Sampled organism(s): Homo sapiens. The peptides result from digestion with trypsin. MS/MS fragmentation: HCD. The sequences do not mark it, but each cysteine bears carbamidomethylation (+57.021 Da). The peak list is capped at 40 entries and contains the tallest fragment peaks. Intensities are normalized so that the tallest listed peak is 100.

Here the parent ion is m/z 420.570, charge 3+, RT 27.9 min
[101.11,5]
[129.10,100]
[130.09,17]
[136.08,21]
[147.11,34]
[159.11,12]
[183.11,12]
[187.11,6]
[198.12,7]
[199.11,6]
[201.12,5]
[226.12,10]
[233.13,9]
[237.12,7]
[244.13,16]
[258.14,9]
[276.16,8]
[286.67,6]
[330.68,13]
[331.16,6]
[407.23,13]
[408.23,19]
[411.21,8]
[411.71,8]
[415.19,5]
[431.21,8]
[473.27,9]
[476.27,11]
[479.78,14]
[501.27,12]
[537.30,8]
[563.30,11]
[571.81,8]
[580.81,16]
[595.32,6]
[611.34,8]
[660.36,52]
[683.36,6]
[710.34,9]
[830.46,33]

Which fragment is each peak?
129.10 = y1-18, 660.36 = y6, 147.11 = y1, 830.46 = y8, 130.09 = y1-17, 580.81 = y11^2, 244.13 = b5^2, 479.78 = y9^2, 330.68 = y6^2, 183.11 = int. SI-18, 159.11 = a2, 563.30 = y5, 476.27 = y4, 258.14 = y2-18, 276.16 = y2, 537.30 = y10^2, 571.81 = y11-18^2, 187.11 = b2, 331.16 = int. SN[Deamidated]K, 101.11 = imm K, 201.12 = int. SI

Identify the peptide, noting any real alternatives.
* VSN[Deamidated]KGLPSSIEK: 0.85
* other: 0.15

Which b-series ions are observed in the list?
b2 and b5.